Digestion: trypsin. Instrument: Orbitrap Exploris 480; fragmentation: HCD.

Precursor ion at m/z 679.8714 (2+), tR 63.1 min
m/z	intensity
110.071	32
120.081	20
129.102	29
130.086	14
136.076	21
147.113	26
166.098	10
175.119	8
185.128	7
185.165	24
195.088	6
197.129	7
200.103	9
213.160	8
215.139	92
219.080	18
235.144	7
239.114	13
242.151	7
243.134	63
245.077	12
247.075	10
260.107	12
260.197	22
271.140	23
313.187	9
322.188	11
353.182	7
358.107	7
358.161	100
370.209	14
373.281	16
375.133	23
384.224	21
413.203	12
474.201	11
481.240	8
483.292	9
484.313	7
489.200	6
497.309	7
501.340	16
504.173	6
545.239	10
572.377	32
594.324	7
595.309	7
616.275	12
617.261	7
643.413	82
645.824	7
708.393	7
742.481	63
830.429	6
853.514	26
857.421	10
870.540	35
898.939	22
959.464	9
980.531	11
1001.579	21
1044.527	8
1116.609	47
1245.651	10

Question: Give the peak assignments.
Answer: 147.113 = y1 | 260.197 = y2 | 373.281 = y3 | 501.340 = y4 | 572.377 = y5 | 643.413 = y6 | 742.481 = y7 | 870.540 = y8 | 1001.579 = y9 | 1116.609 = y10 | 1245.651 = y11 | 243.134 = b2 | 358.161 = b3 | 489.200 = b4 | 617.261 = b5 | 129.102 = y1-18 | 130.086 = y1-17 | 484.313 = y4-17 | 853.514 = y8-17 | 215.139 = a2 | 200.103 = internal AQ | 219.080 = internal DM-28 | 242.151 = internal QI | 245.077 = internal ED | 247.075 = internal DM | 260.107 = internal MQ | 271.140 = internal AAQ | 313.187 = internal AQI | 370.209 = internal QVAA | 375.133 = internal DMQ | 384.224 = internal AAQI | 474.201 = internal DMQV | 504.173 = internal EDMQ

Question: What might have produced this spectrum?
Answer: {"LEDMQVAAQILK": "99%"}